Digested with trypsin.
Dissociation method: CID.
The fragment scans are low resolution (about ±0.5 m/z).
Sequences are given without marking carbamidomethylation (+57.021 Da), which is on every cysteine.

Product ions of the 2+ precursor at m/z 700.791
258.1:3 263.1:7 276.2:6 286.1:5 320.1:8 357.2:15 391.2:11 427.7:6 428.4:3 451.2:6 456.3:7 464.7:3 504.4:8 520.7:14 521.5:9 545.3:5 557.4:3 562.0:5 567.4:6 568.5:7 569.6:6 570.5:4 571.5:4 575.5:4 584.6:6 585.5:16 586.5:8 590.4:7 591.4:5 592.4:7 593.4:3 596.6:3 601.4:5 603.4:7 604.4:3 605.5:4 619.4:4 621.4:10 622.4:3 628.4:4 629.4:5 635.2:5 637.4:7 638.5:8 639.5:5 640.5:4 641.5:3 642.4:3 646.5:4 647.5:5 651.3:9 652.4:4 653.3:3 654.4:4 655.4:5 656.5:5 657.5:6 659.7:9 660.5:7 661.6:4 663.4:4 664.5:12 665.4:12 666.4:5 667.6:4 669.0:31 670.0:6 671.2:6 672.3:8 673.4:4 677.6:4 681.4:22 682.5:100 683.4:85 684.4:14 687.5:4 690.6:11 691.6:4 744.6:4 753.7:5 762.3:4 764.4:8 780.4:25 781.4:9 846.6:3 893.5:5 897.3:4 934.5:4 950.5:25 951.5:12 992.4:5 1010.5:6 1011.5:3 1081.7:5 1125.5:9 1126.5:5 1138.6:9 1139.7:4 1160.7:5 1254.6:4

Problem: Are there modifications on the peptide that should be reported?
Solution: Yes, the following: oxidation on M1 and oxidation on M8.

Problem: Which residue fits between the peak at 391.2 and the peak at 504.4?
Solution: The residue matching the gap of 113.2 is leucine or isoleucine (L/I), residue mass 113.1.

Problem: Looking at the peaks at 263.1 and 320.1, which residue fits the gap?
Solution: Taking the difference yields 57.0, in agreement with glycine (G), residue mass 57.0.

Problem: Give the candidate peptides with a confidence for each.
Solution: M(ox)DGMGIEM(ox)IDEK (prob. 98%)

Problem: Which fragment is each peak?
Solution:
b2 263.1
y2 276.2
b3 320.1
y3 391.2
b4 451.2
y4 504.4
b6 621.4
b6 13C 622.4
y5 651.3
y5 13C 652.4
y6 780.4
y6 13C 781.4
y7 893.5
b8 897.3
y8 950.5
y8 13C 951.5
b9-18 992.4
b9 1010.5
b9 13C 1011.5
b10 1125.5
b10 13C 1126.5
y10 1138.6
y10 13C 1139.7
b11 1254.6